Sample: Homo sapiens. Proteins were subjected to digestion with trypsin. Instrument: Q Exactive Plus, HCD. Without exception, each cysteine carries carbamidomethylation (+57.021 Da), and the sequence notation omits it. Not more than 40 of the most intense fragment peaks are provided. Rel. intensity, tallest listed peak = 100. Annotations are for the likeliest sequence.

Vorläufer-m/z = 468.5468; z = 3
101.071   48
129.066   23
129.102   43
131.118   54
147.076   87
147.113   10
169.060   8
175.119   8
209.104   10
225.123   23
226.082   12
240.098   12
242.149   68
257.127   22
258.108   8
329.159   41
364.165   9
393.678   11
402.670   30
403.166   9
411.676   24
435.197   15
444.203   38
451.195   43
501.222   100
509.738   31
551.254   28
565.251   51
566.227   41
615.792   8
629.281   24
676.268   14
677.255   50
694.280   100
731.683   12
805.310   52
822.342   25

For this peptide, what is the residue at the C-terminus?
A (alanine).

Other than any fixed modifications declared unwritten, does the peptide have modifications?
No reportable modification.

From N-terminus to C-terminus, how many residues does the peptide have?
12 residues in total.

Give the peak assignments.
501.222: b8^2
147.076: y2
565.251: b9^2
101.071: Q immonium
329.159: b5^2
444.203: b7^2
629.281: b10^2
129.066: y2-H2O
257.127: y3-H2O
435.197: b7-H2O^2
393.678: b6^2
258.108: y3-NH3

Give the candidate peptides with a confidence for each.
- RRDNDETNQQGA (99%)

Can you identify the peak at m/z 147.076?
Peak m/z 147.076 -> y2: the last 2 residues (GA), charge 1+.